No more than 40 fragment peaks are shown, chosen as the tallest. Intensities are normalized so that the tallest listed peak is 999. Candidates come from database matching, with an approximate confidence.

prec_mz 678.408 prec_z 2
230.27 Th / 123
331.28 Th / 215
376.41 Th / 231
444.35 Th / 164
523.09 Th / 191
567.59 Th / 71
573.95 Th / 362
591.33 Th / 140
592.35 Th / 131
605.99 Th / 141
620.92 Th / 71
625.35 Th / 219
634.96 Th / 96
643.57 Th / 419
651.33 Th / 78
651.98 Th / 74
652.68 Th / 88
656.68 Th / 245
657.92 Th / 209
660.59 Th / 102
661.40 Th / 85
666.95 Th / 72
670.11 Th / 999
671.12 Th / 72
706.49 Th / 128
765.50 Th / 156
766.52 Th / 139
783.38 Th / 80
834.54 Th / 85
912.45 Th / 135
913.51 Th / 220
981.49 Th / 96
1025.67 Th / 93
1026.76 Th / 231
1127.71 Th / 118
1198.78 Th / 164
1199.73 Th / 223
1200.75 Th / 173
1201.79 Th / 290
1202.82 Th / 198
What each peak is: 376.41 (y1 +K[TMT6plex]); 651.33 (y3 +QF); 765.50 (y4 +N); 912.45 (y5 +F); 1025.67 (y6 +L); 331.28 (b1 +[TMT6plex]-T); 444.35 (b2 +L); 591.33 (b3 +F)
Possible peptides: {"[TMT6plex]-TLFNQFK[TMT6plex]": "99%"}
PTMs: a TMT 6/10/11-plex tag on the N-terminus and a TMT 6/10/11-plex tag on K7
Molecular formula: C59[13C]8H104N12[15N]2O15
Monoisotopic mass: 1354.8015 Da
Intensity explained: 17%
Bonds covered: 5 of 6
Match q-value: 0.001
Taxon: Paratrimastix pyriformis
Neutral mass: 1354.801 Da
Order not shown by the fragments: Q5-F6

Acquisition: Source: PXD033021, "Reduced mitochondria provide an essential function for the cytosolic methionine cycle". The sample was obtained from Paratrimastix pyriformis. The sample: material: cells; tmt channels: differential centrifugation subcellular fractions (LOPIT). The digestion used trypsin. Measured on Orbitrap Fusion (CID). Low-resolution MS/MS; allow 0.5 m/z on fragment masses.